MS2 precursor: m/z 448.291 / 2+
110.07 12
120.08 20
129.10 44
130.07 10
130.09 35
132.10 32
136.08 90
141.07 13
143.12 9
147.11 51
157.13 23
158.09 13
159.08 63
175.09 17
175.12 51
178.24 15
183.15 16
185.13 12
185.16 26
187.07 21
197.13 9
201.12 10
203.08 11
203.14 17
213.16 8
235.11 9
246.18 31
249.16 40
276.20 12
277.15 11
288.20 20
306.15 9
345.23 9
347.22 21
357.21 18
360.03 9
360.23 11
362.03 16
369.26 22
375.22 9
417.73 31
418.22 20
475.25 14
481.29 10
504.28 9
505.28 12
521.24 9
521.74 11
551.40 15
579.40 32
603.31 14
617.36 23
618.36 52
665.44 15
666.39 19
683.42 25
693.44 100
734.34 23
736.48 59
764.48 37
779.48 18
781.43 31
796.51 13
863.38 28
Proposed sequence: VLRPINAL [confident, 99%]
Chemical formula: C41H74N12O10
Theoretical neutral mass: 894.5651 Da
Explained intensity: 31%
Source protein: Pyruvate:ferredoxin oxidoreductase (Moth_0064, Q2RMD6)
Taxon: Moorella thermoacetica
Observed mass: 894.567 Da
Specificity: one end was not made by the enzyme
Annotated peaks: 132.10 (y1), 203.14 (y2), 683.42 (y6), 796.51 (y7), 213.16 (b2), 369.26 (b3), 579.40 (b5), 693.44 (b6), 347.22 (b6^2+), 764.48 (b7), 185.13 (y2-H2O), 666.39 (y6-NH3), 779.48 (y7-NH3), 185.16 (a2), 551.40 (a5), 736.48 (a7), 481.29 (int RPIN)

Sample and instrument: The biological source of the sample is Moorella thermoacetica ATCC 39073. The sample was digested using trypsin. Fragmentation: HCD; instrument: Orbitrap Fusion Lumos.